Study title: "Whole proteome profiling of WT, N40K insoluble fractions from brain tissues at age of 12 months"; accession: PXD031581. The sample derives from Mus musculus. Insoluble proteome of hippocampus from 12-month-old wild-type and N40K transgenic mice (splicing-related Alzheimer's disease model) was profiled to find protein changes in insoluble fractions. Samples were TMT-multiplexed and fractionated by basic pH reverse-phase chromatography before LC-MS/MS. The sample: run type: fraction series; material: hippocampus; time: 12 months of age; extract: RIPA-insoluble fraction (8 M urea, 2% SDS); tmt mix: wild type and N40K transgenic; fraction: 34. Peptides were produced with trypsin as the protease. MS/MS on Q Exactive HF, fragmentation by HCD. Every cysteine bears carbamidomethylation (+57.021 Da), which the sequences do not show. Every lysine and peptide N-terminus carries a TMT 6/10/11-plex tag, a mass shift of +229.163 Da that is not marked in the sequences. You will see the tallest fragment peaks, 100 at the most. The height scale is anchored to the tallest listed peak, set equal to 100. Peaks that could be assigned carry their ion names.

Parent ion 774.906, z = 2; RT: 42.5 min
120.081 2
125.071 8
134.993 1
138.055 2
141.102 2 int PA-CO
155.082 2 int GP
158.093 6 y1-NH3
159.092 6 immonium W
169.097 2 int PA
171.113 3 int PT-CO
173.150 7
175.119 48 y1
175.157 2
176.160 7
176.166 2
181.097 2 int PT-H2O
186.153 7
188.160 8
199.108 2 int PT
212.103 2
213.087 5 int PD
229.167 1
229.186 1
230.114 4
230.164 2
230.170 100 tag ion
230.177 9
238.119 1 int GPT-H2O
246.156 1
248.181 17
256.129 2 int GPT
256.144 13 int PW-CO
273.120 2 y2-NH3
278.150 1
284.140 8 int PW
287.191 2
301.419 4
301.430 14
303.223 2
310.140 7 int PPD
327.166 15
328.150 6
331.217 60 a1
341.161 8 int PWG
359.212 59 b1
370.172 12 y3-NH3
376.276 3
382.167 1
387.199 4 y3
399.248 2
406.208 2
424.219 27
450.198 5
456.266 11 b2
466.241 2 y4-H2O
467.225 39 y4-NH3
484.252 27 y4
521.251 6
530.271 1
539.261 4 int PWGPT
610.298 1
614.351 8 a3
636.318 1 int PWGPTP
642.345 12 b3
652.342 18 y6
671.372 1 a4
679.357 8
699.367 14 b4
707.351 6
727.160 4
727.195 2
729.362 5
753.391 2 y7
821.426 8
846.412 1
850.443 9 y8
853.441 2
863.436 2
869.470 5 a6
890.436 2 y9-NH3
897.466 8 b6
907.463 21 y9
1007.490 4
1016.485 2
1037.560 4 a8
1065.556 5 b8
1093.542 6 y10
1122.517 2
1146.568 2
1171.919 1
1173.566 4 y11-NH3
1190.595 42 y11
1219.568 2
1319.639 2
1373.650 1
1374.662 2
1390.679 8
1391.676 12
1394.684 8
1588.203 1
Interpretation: EPWGPTPAPPDR [secure]
Molecular formula: C68[13C]4H106N17[15N]O20 | Calculated monoisotopic mass: 1547.7935 Da | Matched intensity: 70% | Backbone bonds with an ion: 9 of 11 | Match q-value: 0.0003 | Measured neutral mass: 1547.797 Da